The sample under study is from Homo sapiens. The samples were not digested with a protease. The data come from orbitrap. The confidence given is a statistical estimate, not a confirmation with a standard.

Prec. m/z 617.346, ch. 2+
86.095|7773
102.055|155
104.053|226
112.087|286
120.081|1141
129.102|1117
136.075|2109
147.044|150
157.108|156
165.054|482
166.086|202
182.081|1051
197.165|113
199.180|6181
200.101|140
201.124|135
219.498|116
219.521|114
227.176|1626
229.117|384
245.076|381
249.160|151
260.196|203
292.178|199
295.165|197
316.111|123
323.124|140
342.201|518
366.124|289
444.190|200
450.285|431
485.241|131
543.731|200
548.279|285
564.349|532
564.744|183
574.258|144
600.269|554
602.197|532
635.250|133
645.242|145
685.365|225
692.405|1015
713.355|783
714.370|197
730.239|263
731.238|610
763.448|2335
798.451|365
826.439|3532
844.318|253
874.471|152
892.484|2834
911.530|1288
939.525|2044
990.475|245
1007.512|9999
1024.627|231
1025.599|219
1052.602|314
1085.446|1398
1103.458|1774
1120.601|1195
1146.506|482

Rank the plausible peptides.
LLDEAQRLLY (confidence 99%)

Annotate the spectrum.
immonium L/I 86.095
immonium E 102.055
immonium R-NH3 112.087
immonium Y 136.075
y1 182.081
a2 199.180
internal-AQ 200.101
internal-LD-CO 201.124
b2 227.176
internal-LD 229.117
internal-DE 245.076
y2 295.165
internal-DEA 316.111
b3 342.201
y4 564.349
y5 692.405
y6 763.448
a7 798.451
b7 826.439
y7-H2O 874.471
y7 892.484
a8 911.530
b8 939.525
y8-NH3 990.475
y8 1007.512
b9 1052.602
y9 1120.601